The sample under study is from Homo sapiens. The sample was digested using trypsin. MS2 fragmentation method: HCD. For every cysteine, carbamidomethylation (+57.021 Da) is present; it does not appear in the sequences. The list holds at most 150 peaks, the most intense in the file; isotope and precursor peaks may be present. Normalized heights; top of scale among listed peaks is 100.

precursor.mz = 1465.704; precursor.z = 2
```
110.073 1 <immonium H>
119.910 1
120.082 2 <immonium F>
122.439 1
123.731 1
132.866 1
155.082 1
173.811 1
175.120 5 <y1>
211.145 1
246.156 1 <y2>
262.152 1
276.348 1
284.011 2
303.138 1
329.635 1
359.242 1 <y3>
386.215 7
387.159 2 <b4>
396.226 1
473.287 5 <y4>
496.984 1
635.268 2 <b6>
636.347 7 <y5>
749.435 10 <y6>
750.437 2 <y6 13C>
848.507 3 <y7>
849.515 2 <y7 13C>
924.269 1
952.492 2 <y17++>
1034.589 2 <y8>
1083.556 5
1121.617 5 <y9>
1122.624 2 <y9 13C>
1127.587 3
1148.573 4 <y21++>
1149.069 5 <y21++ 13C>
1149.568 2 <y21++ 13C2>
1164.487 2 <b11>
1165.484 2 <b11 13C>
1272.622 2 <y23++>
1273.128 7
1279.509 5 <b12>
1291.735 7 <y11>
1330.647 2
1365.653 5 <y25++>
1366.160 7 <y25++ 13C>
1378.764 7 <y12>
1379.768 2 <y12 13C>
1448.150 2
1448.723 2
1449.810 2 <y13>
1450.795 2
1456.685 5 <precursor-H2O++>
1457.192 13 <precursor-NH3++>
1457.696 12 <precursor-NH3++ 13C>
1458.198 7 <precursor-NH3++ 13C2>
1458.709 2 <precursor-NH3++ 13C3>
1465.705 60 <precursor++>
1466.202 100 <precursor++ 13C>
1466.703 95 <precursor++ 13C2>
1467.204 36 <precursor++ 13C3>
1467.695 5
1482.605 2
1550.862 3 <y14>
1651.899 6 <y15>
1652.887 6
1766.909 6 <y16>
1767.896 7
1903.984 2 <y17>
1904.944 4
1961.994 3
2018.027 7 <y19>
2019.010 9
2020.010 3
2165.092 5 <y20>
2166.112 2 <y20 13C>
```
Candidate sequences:
- AEADTFMFGGHDTTASGLSWVLYNLAR	99%
Elemental formula: C131H192N34O41S | Calculated mass: 2929.3705 Da | Matched intensity: 85% | Observed mass: 2929.393 Da | Order taken from the database: A1-E2, A3-D4, T5-F6, G17-L18